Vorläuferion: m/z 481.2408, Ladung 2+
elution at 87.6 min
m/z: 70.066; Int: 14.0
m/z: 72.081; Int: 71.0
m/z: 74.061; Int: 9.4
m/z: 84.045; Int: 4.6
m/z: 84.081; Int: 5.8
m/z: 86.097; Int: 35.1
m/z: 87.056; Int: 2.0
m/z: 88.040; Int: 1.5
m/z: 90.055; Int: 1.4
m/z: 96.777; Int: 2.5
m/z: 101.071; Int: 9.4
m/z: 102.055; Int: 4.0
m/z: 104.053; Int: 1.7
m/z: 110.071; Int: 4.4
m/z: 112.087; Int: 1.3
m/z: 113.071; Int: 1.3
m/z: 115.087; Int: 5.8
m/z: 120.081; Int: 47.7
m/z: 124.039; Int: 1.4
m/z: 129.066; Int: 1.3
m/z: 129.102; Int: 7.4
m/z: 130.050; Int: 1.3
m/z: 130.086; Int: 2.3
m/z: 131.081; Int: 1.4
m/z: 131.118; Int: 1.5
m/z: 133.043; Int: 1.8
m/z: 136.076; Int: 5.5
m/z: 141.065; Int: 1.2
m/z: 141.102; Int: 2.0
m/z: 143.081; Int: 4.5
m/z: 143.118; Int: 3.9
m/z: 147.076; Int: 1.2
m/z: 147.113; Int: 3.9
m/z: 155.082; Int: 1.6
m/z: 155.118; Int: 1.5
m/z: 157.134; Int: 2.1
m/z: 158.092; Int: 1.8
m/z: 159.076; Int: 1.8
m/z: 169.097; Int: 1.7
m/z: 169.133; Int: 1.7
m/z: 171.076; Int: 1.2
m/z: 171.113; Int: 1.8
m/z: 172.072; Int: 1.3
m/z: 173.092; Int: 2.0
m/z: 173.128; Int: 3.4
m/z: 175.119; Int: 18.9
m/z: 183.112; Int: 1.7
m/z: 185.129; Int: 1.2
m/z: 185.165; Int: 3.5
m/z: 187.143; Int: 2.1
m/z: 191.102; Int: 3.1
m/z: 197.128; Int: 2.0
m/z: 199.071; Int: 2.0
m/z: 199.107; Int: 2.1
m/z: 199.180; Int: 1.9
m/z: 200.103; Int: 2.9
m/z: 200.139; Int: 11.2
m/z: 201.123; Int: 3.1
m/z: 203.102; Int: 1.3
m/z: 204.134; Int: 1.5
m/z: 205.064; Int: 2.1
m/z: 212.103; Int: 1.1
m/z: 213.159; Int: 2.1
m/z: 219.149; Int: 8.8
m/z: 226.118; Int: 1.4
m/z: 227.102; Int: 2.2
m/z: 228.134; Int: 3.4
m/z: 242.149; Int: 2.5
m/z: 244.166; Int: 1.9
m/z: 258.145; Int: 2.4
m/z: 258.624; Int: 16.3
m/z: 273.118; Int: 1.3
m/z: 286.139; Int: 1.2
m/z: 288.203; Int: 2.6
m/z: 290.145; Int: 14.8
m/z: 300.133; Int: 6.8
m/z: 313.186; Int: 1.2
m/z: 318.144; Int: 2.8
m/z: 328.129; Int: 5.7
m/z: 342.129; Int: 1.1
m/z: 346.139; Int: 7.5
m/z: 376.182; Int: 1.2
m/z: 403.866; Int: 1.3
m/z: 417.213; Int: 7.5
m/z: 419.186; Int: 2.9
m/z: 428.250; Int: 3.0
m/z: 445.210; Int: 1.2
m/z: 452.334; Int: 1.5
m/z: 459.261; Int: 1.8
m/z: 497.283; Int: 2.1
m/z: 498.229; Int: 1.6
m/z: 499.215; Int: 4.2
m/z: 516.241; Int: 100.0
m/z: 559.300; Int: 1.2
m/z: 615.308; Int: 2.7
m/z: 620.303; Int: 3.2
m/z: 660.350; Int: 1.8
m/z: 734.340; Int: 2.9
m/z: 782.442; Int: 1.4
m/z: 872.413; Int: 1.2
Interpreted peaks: y1 +K (147.11), y2 +G (204.13), y4 +GD (376.18), y6 +PF (620.30), y7 +N (734.34), y8^2 +V (417.21), b1 +(cam)-A (129.07), b2 +V (228.13), y1-H2O (129.10), y1-NH3 (130.09), a1 (101.07), a2 (200.14), immonium P (70.07), immonium V (72.08), immonium K-NH3 (84.08), immonium N (87.06), immonium D (88.04), immonium F (120.08)
Call: (cam)-AVNPFGDGK (toss-up)
Measured neutral mass: 960.467 Da

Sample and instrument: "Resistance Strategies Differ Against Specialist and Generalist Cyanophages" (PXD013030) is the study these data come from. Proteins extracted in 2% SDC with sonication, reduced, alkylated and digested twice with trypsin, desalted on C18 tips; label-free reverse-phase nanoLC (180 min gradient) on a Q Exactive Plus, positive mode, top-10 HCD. Conditions of this sample: organism: Synechococcus; treatment: cyanophage infection. Protease used: trypsin. Tandem mass spectra were obtained by HCD.